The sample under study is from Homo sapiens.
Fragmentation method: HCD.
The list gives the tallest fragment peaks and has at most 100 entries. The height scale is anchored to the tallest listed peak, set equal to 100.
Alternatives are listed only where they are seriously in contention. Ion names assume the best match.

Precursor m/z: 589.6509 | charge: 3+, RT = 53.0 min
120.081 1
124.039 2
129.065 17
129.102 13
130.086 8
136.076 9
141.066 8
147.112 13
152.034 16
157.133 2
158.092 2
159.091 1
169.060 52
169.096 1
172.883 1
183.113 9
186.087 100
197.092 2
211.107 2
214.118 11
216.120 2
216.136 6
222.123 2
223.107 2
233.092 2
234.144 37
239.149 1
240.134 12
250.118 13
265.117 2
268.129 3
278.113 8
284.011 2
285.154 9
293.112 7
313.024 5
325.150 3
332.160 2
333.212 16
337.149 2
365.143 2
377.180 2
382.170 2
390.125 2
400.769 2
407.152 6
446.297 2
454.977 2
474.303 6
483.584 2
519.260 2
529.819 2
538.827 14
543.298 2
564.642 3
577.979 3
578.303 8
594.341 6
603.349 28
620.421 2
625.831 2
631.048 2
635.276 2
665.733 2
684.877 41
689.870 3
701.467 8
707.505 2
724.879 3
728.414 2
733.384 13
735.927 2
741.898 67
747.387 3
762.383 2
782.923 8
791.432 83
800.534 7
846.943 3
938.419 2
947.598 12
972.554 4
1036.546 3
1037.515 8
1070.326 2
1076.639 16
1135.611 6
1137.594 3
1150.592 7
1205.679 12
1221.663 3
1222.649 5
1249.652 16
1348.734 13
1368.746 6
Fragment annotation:
147.112	y1
234.144	y2
333.212	y3
446.297	y4
701.467	y6
800.534	y7
400.769	y7++
947.598	y8
474.303	y8++
1076.639	y9
538.827	y9++
1205.679	y10
603.349	y10++
1368.746	y11
684.877	y11++
741.898	y12++
791.432	y13++
186.087	b2
285.154	b3
129.102	y1-H2O
130.086	y1-NH3
216.136	y2-H2O
529.819	y9-H2O++
594.341	y10-H2O++
733.384	y12-NH3++
782.923	y13-NH3++
846.943	y14-NH3++
169.060	b2-NH3
268.129	b3-NH3
382.170	b4-NH3
158.092	a2
214.118	VN internal
250.118	NY-CO internal
265.117	YE-CO internal
278.113	NY internal
293.112	YE internal
377.180	VNY internal
407.152	NYE internal
120.081	imm. F
136.076	imm. Y
Possible identities: {"GQVNYEEFVRVLVSK": 0.99}
PTMs: none; Elemental formula: C80H127N21O24; Share of listed intensity explained: 75%; Cleavages seen: 12 of 14; Protein match: Calmodulin-like protein 3 (CALML3, P27482); Position in protein: 135-149